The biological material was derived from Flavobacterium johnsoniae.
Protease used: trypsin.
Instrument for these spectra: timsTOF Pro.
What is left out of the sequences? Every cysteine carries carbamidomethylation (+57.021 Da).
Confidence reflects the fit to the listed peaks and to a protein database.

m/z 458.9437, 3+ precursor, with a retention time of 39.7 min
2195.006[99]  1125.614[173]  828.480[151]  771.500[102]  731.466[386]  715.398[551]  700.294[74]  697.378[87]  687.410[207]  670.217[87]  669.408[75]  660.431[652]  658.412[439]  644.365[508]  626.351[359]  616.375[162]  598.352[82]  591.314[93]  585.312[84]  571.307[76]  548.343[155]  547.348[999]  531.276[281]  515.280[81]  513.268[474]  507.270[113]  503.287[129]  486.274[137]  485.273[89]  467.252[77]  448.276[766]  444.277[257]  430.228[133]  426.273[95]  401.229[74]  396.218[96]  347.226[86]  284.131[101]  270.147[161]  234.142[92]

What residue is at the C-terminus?
K, lysine.

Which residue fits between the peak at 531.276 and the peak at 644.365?
Peak-to-peak difference 113.089; matches leucine or isoleucine (L/I), residue mass 113.084.

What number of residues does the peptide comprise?
It has 13 residues.

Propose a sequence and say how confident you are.
KDSVTLALVTSLK (confidence 0.99)

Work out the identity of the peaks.
y5 (547.348); y4 (448.276); y6 (660.431); b7 (715.398); b6 (644.365); b5-H2O (513.268); y7 (731.466); b6-H2O (626.351); b5 (531.276); b8 (828.480); b4 (430.228); b7-H2O (697.378); y3 (347.226)